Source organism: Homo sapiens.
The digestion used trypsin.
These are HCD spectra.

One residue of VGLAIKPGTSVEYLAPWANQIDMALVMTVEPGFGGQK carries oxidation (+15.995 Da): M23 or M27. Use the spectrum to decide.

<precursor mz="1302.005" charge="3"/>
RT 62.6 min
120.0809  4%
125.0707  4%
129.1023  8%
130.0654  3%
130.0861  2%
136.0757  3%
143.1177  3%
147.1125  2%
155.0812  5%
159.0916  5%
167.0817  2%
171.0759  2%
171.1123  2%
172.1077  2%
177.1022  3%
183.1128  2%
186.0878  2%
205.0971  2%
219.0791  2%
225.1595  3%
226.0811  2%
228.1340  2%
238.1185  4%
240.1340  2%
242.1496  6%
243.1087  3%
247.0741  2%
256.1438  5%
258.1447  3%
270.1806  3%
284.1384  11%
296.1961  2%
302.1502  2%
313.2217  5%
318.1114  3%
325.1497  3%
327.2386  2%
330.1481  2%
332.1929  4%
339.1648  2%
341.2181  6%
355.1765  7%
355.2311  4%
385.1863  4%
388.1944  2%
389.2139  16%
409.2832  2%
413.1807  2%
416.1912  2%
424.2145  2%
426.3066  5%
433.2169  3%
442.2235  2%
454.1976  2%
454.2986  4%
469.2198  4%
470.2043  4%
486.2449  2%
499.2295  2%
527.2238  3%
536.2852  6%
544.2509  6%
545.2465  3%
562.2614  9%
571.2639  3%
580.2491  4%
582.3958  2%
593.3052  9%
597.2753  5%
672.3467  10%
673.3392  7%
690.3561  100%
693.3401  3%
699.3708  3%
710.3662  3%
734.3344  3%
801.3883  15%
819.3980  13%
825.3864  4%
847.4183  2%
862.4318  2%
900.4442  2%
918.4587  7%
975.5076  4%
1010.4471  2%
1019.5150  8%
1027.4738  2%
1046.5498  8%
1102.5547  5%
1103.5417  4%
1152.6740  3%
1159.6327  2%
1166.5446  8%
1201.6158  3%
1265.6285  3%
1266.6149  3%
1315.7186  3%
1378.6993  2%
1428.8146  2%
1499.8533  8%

Position of the modification: M27. Written out: VGLAIKPGTSVEYLAPWANQIDMALVM(ox)TVEPGFGGQK. The assignment to M27 agrees with y11 at 1166.5446, y12 at 1265.6285 and y13 at 1378.6993, while the assignment to M23 does not.

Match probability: 0.99
Annotation:
immonium F: 120.0809
a2: 129.1023
y1-NH3: 130.0861
immonium Y: 136.0757
int GL-CO: 143.1177
y1: 147.1125
int PG: 155.0812
immonium W: 159.0916
int GL: 171.1123
int GF-CO: 177.1022
int AN: 186.0878
int GF: 205.0971
int DM-CO: 219.0791
int QI: 242.1496
int NQ: 243.1087
int DM: 247.0741
int PW-CO: 256.1438
y2-NH3: 258.1447
b3: 270.1806
int PW: 284.1384
int PGF: 302.1502
a4: 313.2217
int DMA: 318.1114
y3: 332.1929
b4: 341.2181
int APW: 355.1765
int GLAI: 355.2311
y4: 389.2139
int PGFGG: 416.1912
a5: 426.3066
b5: 454.2986
int PWAN: 469.2198
y5: 536.2852
int PGFGGQ: 544.2509
b6: 582.3958
y6: 593.3052
int PWANQ: 597.2753
y7-NH3: 673.3392
y7: 690.3561
int PWANQI: 710.3662
y8-H2O: 801.3883
y8: 819.3980
y9-H2O: 900.4442
y9: 918.4587
y10: 1019.5150
y11-CH4SO: 1102.5547
b12: 1152.6740
y11: 1166.5446
y12-CH4SO: 1201.6158
y12: 1265.6285
b13: 1315.7186
y13: 1378.6993
b14: 1428.8146
b15: 1499.8533